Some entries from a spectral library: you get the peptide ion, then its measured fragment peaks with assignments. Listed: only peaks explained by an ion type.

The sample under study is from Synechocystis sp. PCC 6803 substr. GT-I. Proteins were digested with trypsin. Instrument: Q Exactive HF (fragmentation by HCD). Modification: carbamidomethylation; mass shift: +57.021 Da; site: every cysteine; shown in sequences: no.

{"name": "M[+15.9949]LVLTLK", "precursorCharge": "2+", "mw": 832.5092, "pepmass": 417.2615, "mass_to_charge": [72.082, 74.061, 84.081, 86.097, 104.053, 129.102, 130.087, 147.113, 185.165, 197.129, 213.160, 233.132, 260.197, 261.127, 296.198, 360.195, 361.244, 385.263, 456.319, 474.329, 573.397], "i": [2864, 5054, 1399, 10000, 1036, 2676, 1649, 3242, 981, 670, 373, 4597, 1187, 1246, 942, 732, 1511, 7153, 414, 2319, 2585], "ion": ["imm(V)", "imm(T)", "imm(K-NH3)", "imm(L/I)", "imm(M)", "y1-H2O", "y1-NH3", "y1", "internal LV-CO", "b2-CH4SO", "internal LV", "a2", "y2", "b2", "b3-CH4SO", "b3", "y3", "parent-CH4SO++", "y4-H2O", "y4", "y5"]}
Conf.: 99%